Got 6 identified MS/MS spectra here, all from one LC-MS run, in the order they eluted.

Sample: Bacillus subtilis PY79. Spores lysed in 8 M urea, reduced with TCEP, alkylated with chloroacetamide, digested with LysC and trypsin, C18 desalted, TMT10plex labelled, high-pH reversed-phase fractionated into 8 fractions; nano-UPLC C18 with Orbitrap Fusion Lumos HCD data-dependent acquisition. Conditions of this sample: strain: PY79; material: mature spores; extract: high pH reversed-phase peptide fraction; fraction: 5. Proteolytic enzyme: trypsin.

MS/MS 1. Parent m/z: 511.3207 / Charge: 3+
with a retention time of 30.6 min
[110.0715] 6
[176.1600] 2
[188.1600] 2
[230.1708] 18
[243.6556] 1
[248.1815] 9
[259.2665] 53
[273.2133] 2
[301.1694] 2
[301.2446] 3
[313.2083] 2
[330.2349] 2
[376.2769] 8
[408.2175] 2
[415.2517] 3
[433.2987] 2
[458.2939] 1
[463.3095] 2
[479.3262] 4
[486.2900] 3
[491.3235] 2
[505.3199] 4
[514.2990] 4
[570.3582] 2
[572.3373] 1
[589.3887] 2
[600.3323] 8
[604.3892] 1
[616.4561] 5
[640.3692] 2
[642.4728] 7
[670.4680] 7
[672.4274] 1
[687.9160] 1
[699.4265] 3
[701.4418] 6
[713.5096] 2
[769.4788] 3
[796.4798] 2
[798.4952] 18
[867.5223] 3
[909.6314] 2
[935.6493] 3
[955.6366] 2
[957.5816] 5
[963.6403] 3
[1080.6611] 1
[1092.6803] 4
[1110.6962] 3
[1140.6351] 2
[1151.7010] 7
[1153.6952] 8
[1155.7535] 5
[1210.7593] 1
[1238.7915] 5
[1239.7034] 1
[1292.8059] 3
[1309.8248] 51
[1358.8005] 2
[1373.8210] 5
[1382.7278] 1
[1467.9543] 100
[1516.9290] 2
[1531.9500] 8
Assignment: [TMT6plex]-M[Oxidation]K[TMT6plex]PPVEK[TMT6plex] (very likely, 90%)
Mods: a TMT 6/10/11-plex tag on the N-terminus, oxidation on M1, a TMT 6/10/11-plex tag on K2 and a TMT 6/10/11-plex tag on K7; Stretches of unproven order: none
Peak assignments:
[110.0715] 6 [?]
[176.1600] 2 [?]
[188.1600] 2 [?]
[230.1708] 18 [intact tag]
[243.6556] 1 [?]
[248.1815] 9 [?]
[259.2665] 53 [?]
[273.2133] 2 [?]
[301.1694] 2 [?]
[301.2446] 3 [?]
[313.2083] 2 [?]
[330.2349] 2 [?]
[376.2769] 8 [y1]
[408.2175] 2 [?]
[415.2517] 3 [?]
[433.2987] 2 [?]
[458.2939] 1 [?]
[463.3095] 2 [?]
[479.3262] 4 [?]
[486.2900] 3 [?]
[491.3235] 2 [?]
[505.3199] 4 [y2]
[514.2990] 4 [?]
[570.3582] 2 [?]
[572.3373] 1 [?]
[589.3887] 2 [?]
[600.3323] 8 [?]
[604.3892] 1 [y3]
[616.4561] 5 [?]
[640.3692] 2 [?]
[642.4728] 7 [?]
[670.4680] 7 [b2-CH4SO]
[672.4274] 1 [?]
[687.9160] 1 [?]
[699.4265] 3 [?]
[701.4418] 6 [y4]
[713.5096] 2 [?]
[769.4788] 3 [?]
[796.4798] 2 [?]
[798.4952] 18 [y5]
[867.5223] 3 [?]
[909.6314] 2 [?]
[935.6493] 3 [?]
[955.6366] 2 [?]
[957.5816] 5 [?]
[963.6403] 3 [b5-CH4SO]
[1080.6611] 1 [?]
[1092.6803] 4 [b6-CH4SO]
[1110.6962] 3 [?]
[1140.6351] 2 [?]
[1151.7010] 7 [?]
[1153.6952] 8 [?]
[1155.7535] 5 [y6]
[1210.7593] 1 [?]
[1238.7915] 5 [?]
[1239.7034] 1 [?]
[1292.8059] 3 [?]
[1309.8248] 51 [?]
[1358.8005] 2 [?]
[1373.8210] 5 [?]
[1382.7278] 1 [?]
[1467.9543] 100 [?]
[1516.9290] 2 [?]
[1531.9500] 8 [precursor]

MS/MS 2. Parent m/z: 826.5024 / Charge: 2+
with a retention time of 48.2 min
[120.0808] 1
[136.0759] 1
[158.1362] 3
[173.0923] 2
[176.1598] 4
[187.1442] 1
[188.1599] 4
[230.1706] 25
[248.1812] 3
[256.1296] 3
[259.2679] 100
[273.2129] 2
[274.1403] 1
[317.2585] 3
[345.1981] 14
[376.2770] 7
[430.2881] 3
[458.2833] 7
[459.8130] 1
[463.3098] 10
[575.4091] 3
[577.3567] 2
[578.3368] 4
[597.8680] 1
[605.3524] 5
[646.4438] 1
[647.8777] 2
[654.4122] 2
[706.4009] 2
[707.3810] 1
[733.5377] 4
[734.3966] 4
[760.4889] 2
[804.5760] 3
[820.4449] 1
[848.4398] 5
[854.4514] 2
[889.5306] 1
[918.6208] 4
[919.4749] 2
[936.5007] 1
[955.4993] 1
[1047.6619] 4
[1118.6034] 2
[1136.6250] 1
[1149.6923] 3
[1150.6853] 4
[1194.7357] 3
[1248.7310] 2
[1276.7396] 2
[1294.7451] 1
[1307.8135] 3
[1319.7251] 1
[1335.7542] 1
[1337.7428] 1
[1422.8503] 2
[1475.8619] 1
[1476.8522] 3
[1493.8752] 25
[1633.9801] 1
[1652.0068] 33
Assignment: [TMT6plex]-DLFENAK[TMT6plex]K[TMT6plex] (near certain, 99%)
Mods: a TMT 6/10/11-plex tag on the N-terminus, a TMT 6/10/11-plex tag on K7 and a TMT 6/10/11-plex tag on K8; Stretches of unproven order: none
Peak assignments:
[120.0808] 1 [immonium F]
[136.0759] 1 [?]
[158.1362] 3 [?]
[173.0923] 2 [?]
[176.1598] 4 [?]
[187.1442] 1 [?]
[188.1599] 4 [?]
[230.1706] 25 [intact tag]
[248.1812] 3 [?]
[256.1296] 3 [?]
[259.2679] 100 [?]
[273.2129] 2 [?]
[274.1403] 1 [?]
[317.2585] 3 [?]
[345.1981] 14 [b1]
[376.2770] 7 [y1]
[430.2881] 3 [a2]
[458.2833] 7 [b2]
[459.8130] 1 [y4++]
[463.3098] 10 [?]
[575.4091] 3 [?]
[577.3567] 2 [a3]
[578.3368] 4 [?]
[597.8680] 1 [y6++]
[605.3524] 5 [b3]
[646.4438] 1 [?]
[647.8777] 2 [?]
[654.4122] 2 [y7++]
[706.4009] 2 [a4]
[707.3810] 1 [?]
[733.5377] 4 [y2]
[734.3966] 4 [b4]
[760.4889] 2 [?]
[804.5760] 3 [y3]
[820.4449] 1 [a5]
[848.4398] 5 [b5]
[854.4514] 2 [?]
[889.5306] 1 [?]
[918.6208] 4 [y4]
[919.4749] 2 [b6]
[936.5007] 1 [?]
[955.4993] 1 [?]
[1047.6619] 4 [y5]
[1118.6034] 2 [?]
[1136.6250] 1 [?]
[1149.6923] 3 [?]
[1150.6853] 4 [?]
[1194.7357] 3 [y6]
[1248.7310] 2 [?]
[1276.7396] 2 [b7]
[1294.7451] 1 [?]
[1307.8135] 3 [y7]
[1319.7251] 1 [?]
[1335.7542] 1 [?]
[1337.7428] 1 [?]
[1422.8503] 2 [?]
[1475.8619] 1 [?]
[1476.8522] 3 [?]
[1493.8752] 25 [?]
[1633.9801] 1 [?]
[1652.0068] 33 [precursor]

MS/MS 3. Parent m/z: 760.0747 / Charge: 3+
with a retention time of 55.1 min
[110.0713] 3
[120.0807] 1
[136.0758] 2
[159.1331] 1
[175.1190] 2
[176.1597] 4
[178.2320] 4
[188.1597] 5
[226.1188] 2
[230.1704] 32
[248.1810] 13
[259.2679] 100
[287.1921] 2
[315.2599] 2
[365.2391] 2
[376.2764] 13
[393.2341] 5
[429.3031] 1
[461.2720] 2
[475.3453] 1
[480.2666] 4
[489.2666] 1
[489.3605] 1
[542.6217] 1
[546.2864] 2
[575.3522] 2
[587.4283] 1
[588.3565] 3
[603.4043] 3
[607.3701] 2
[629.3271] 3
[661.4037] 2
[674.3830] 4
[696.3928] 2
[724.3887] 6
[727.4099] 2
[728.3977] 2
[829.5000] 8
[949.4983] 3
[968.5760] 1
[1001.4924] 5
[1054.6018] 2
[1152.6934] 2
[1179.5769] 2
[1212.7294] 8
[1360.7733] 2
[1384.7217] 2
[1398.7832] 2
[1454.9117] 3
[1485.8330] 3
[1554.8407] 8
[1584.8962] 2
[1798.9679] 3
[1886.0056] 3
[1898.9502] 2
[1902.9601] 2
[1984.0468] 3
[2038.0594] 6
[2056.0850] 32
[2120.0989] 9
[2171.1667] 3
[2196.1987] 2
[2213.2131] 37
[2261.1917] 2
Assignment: [TMT6plex]-YSPFPQIQNTERPDK[TMT6plex] (very likely, 90%)
Mods: a TMT 6/10/11-plex tag on the N-terminus and a TMT 6/10/11-plex tag on K15; Stretches of unproven order: P3-F4, P5-Q6, I7-R12, P13-D14
Peak assignments:
[110.0713] 3 [?]
[120.0807] 1 [immonium F]
[136.0758] 2 [immonium Y]
[159.1331] 1 [?]
[175.1190] 2 [?]
[176.1597] 4 [?]
[178.2320] 4 [?]
[188.1597] 5 [?]
[226.1188] 2 [?]
[230.1704] 32 [intact tag]
[248.1810] 13 [?]
[259.2679] 100 [?]
[287.1921] 2 [?]
[315.2599] 2 [?]
[365.2391] 2 [a1]
[376.2764] 13 [y1]
[393.2341] 5 [b1]
[429.3031] 1 [?]
[461.2720] 2 [?]
[475.3453] 1 [?]
[480.2666] 4 [b2]
[489.2666] 1 [?]
[489.3605] 1 [?]
[542.6217] 1 [?]
[546.2864] 2 [?]
[575.3522] 2 [?]
[587.4283] 1 [?]
[588.3565] 3 [y3]
[603.4043] 3 [?]
[607.3701] 2 [?]
[629.3271] 3 [?]
[661.4037] 2 [?]
[674.3830] 4 [?]
[696.3928] 2 [a4]
[724.3887] 6 [b4]
[727.4099] 2 [?]
[728.3977] 2 [?]
[829.5000] 8 [?]
[949.4983] 3 [b6]
[968.5760] 1 [?]
[1001.4924] 5 [?]
[1054.6018] 2 [?]
[1152.6934] 2 [?]
[1179.5769] 2 [?]
[1212.7294] 8 [?]
[1360.7733] 2 [?]
[1384.7217] 2 [?]
[1398.7832] 2 [?]
[1454.9117] 3 [?]
[1485.8330] 3 [?]
[1554.8407] 8 [y11]
[1584.8962] 2 [?]
[1798.9679] 3 [y13]
[1886.0056] 3 [y14]
[1898.9502] 2 [?]
[1902.9601] 2 [b14]
[1984.0468] 3 [?]
[2038.0594] 6 [?]
[2056.0850] 32 [?]
[2120.0989] 9 [?]
[2171.1667] 3 [?]
[2196.1987] 2 [?]
[2213.2131] 37 [?]
[2261.1917] 2 [?]

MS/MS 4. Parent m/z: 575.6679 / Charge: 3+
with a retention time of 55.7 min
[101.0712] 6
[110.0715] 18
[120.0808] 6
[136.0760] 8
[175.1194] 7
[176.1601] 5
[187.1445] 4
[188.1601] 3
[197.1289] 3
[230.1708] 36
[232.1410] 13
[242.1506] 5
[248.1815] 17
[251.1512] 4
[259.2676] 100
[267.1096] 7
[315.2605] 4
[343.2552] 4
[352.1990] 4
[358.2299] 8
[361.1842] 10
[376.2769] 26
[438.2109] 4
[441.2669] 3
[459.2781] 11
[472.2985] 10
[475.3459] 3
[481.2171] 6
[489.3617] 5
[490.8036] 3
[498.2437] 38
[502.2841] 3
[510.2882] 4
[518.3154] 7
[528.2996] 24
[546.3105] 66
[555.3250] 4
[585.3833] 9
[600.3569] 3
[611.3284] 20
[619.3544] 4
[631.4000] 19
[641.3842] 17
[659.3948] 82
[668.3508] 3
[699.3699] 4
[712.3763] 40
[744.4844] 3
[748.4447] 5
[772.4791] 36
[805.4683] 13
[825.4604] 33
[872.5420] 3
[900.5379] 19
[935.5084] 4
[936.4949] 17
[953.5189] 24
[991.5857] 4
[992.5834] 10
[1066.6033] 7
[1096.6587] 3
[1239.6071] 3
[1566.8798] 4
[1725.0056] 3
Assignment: [TMT6plex]-QTSIIQLTIHEGR (near certain, 99%)
Mods: a TMT 6/10/11-plex tag on the N-terminus; Stretches of unproven order: none
Peak assignments:
[101.0712] 6 [immonium Q]
[110.0715] 18 [immonium H]
[120.0808] 6 [?]
[136.0760] 8 [?]
[175.1194] 7 [y1]
[176.1601] 5 [?]
[187.1445] 4 [?]
[188.1601] 3 [?]
[197.1289] 3 [?]
[230.1708] 36 [intact tag]
[232.1410] 13 [y2]
[242.1506] 5 [int(IQ)]
[248.1815] 17 [?]
[251.1512] 4 [int(IH)]
[259.2676] 100 [?]
[267.1096] 7 [int(HE)]
[315.2605] 4 [?]
[343.2552] 4 [?]
[352.1990] 4 [int(TIH)]
[358.2299] 8 [b1]
[361.1842] 10 [y3]
[376.2769] 26 [?]
[438.2109] 4 [?]
[441.2669] 3 [b2-H2O]
[459.2781] 11 [b2]
[472.2985] 10 [?]
[475.3459] 3 [?]
[481.2171] 6 [y4-NH3]
[489.3617] 5 [?]
[490.8036] 3 [?]
[498.2437] 38 [y4]
[502.2841] 3 [?]
[510.2882] 4 [?]
[518.3154] 7 [a3]
[528.2996] 24 [b3-H2O]
[546.3105] 66 [b3]
[555.3250] 4 [?]
[585.3833] 9 [?]
[600.3569] 3 [?]
[611.3284] 20 [y5]
[619.3544] 4 [?]
[631.4000] 19 [a4]
[641.3842] 17 [b4-H2O]
[659.3948] 82 [b4]
[668.3508] 3 [?]
[699.3699] 4 [?]
[712.3763] 40 [y6]
[744.4844] 3 [a5]
[748.4447] 5 [?]
[772.4791] 36 [b5]
[805.4683] 13 [?]
[825.4604] 33 [y7]
[872.5420] 3 [a6]
[900.5379] 19 [b6]
[935.5084] 4 [y8-H2O]
[936.4949] 17 [y8-NH3]
[953.5189] 24 [y8]
[991.5857] 4 [?]
[992.5834] 10 [?]
[1066.6033] 7 [y9]
[1096.6587] 3 [b8-H2O]
[1239.6071] 3 [?]
[1566.8798] 4 [?]
[1725.0056] 3 [?]

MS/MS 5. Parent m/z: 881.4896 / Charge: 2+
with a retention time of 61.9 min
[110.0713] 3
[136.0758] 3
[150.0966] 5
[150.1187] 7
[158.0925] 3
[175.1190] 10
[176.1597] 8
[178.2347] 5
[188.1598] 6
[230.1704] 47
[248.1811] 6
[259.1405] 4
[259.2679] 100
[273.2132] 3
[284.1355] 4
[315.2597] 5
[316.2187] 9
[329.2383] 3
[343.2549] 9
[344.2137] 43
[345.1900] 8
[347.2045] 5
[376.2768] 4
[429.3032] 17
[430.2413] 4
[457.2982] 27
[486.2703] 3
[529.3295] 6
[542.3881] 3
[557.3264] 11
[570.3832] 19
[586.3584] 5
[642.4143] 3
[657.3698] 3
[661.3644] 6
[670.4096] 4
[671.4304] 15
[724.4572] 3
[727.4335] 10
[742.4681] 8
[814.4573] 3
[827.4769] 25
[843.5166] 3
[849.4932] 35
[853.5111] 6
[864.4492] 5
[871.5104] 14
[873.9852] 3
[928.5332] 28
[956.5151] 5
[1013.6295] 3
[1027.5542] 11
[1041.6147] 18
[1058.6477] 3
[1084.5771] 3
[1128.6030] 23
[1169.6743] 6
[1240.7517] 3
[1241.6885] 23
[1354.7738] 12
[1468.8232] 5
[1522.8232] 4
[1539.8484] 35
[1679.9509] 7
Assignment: [TMT6plex]-NILTAEGLQVM[Oxidation]ATR (near certain, 99%)
Mods: a TMT 6/10/11-plex tag on the N-terminus and oxidation on M11; Stretches of unproven order: V10-M11, A12-T13
Peak assignments:
[110.0713] 3 [?]
[136.0758] 3 [?]
[150.0966] 5 [?]
[150.1187] 7 [?]
[158.0925] 3 [y1-NH3]
[175.1190] 10 [y1]
[176.1597] 8 [?]
[178.2347] 5 [?]
[188.1598] 6 [?]
[230.1704] 47 [intact tag]
[248.1811] 6 [?]
[259.1405] 4 [y2-NH3]
[259.2679] 100 [?]
[273.2132] 3 [?]
[284.1355] 4 [?]
[315.2597] 5 [?]
[316.2187] 9 [a1]
[329.2383] 3 [?]
[343.2549] 9 [?]
[344.2137] 43 [b1]
[345.1900] 8 [?]
[347.2045] 5 [y3]
[376.2768] 4 [?]
[429.3032] 17 [a2]
[430.2413] 4 [y4-CH4SO]
[457.2982] 27 [b2]
[486.2703] 3 [?]
[529.3295] 6 [?]
[542.3881] 3 [a3]
[557.3264] 11 [?]
[570.3832] 19 [b3]
[586.3584] 5 [?]
[642.4143] 3 [?]
[657.3698] 3 [y6-CH4SO]
[661.3644] 6 [?]
[670.4096] 4 [?]
[671.4304] 15 [b4]
[724.4572] 3 [b5-H2O]
[727.4335] 10 [?]
[742.4681] 8 [b5]
[814.4573] 3 [?]
[827.4769] 25 [y8-CH4SO]
[843.5166] 3 [a6]
[849.4932] 35 [precursor-CH4SO++]
[853.5111] 6 [?]
[864.4492] 5 [?]
[871.5104] 14 [b6]
[873.9852] 3 [?]
[928.5332] 28 [b7]
[956.5151] 5 [y9-CH4SO]
[1013.6295] 3 [?]
[1027.5542] 11 [y10-CH4SO]
[1041.6147] 18 [b8]
[1058.6477] 3 [?]
[1084.5771] 3 [?]
[1128.6030] 23 [y11-CH4SO]
[1169.6743] 6 [b9]
[1240.7517] 3 [?]
[1241.6885] 23 [y12-CH4SO]
[1354.7738] 12 [y13-CH4SO]
[1468.8232] 5 [?]
[1522.8232] 4 [?]
[1539.8484] 35 [?]
[1679.9509] 7 [?]

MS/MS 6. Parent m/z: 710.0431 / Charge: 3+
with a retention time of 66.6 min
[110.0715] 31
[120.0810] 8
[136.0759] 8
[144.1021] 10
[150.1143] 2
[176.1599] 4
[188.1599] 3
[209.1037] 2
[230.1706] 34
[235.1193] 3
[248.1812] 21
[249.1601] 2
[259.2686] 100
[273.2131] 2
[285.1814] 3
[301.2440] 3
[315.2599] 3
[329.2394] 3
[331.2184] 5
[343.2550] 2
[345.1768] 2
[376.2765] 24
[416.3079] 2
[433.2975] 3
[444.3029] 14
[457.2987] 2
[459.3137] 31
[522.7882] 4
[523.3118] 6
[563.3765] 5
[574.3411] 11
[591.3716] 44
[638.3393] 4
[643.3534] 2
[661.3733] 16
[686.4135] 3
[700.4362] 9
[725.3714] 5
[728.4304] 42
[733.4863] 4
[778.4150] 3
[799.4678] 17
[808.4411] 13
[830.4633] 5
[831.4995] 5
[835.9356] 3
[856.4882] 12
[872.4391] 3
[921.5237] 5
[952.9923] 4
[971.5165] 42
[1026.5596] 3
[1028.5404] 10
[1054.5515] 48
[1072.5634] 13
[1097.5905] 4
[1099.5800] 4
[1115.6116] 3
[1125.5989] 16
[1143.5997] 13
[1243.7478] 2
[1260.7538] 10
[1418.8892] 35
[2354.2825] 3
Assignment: [TMT6plex]-TIFHAGDTALFSDM[Oxidation]K[TMT6plex] (near certain, 99%)
Mods: a TMT 6/10/11-plex tag on the N-terminus, oxidation on M14 and a TMT 6/10/11-plex tag on K15; Stretches of unproven order: none
Peak assignments:
[110.0715] 31 [immonium H]
[120.0810] 8 [immonium F]
[136.0759] 8 [?]
[144.1021] 10 [?]
[150.1143] 2 [?]
[176.1599] 4 [?]
[188.1599] 3 [?]
[209.1037] 2 [int(HA)]
[230.1706] 34 [intact tag]
[235.1193] 3 [?]
[248.1812] 21 [?]
[249.1601] 2 [?]
[259.2686] 100 [?]
[273.2131] 2 [?]
[285.1814] 3 [?]
[301.2440] 3 [?]
[315.2599] 3 [?]
[329.2394] 3 [?]
[331.2184] 5 [b1]
[343.2550] 2 [?]
[345.1768] 2 [?]
[376.2765] 24 [y1]
[416.3079] 2 [a2]
[433.2975] 3 [?]
[444.3029] 14 [b2]
[457.2987] 2 [?]
[459.3137] 31 [y2-CH4SO]
[522.7882] 4 [?]
[523.3118] 6 [y2]
[563.3765] 5 [a3]
[574.3411] 11 [y3-CH4SO]
[591.3716] 44 [b3]
[638.3393] 4 [y3]
[643.3534] 2 [?]
[661.3733] 16 [y4-CH4SO]
[686.4135] 3 [?]
[700.4362] 9 [a4]
[725.3714] 5 [y4]
[728.4304] 42 [b4]
[733.4863] 4 [?]
[778.4150] 3 [?]
[799.4678] 17 [b5]
[808.4411] 13 [y5-CH4SO]
[830.4633] 5 [?]
[831.4995] 5 [?]
[835.9356] 3 [?]
[856.4882] 12 [b6]
[872.4391] 3 [y5]
[921.5237] 5 [y6-CH4SO]
[952.9923] 4 [?]
[971.5165] 42 [b7]
[1026.5596] 3 [?]
[1028.5404] 10 [?]
[1054.5515] 48 [b8-H2O]
[1072.5634] 13 [b8]
[1097.5905] 4 [?]
[1099.5800] 4 [?]
[1115.6116] 3 [a9]
[1125.5989] 16 [b9-H2O]
[1143.5997] 13 [b9]
[1243.7478] 2 [?]
[1260.7538] 10 [?]
[1418.8892] 35 [?]
[2354.2825] 3 [?]